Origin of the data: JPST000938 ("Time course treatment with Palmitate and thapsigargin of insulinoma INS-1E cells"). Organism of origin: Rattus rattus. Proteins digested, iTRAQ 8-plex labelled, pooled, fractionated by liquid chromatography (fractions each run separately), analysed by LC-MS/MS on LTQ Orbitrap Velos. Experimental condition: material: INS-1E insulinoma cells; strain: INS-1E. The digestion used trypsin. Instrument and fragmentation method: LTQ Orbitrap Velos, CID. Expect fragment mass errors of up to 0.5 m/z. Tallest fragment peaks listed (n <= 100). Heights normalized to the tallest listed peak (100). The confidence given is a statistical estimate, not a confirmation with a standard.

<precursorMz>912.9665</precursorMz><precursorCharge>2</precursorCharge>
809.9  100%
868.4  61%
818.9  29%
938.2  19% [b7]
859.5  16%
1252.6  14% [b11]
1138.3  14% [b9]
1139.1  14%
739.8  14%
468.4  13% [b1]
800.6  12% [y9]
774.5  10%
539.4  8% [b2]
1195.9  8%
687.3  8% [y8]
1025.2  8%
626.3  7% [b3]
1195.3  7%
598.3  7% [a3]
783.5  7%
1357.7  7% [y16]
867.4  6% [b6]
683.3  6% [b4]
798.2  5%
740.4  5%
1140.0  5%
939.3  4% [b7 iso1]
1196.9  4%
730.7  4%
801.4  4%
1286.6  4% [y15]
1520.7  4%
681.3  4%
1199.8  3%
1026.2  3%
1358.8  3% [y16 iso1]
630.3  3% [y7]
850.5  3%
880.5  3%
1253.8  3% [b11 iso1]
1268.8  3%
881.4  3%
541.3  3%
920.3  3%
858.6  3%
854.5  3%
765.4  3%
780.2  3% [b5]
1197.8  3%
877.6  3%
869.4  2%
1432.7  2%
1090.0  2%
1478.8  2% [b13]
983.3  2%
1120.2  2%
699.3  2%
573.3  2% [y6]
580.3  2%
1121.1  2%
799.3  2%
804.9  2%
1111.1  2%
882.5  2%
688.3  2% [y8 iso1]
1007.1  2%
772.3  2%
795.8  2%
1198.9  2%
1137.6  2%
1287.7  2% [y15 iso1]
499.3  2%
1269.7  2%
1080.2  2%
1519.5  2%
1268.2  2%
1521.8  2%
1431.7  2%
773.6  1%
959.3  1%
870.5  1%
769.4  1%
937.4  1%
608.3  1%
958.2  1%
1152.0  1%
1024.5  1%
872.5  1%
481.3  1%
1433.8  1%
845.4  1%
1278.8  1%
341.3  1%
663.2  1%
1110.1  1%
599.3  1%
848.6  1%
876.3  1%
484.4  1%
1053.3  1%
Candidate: [+304.2054]-YASGPSASLGGPESAVA
Match probability: 99%
Modified residues: an iTRAQ 8-plex tag on the N-terminus
Chemical formula: C72[13C]7H125N20[15N]O28
Mass error: -1.3 ppm
Matched intensity: 26%
Backbone bonds with an ion: 12 of 16
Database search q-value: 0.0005
From protein: Plectin (Plec, P30427)
Residues: 4671-4687
Order taken from the database: P12-E13, S14-A17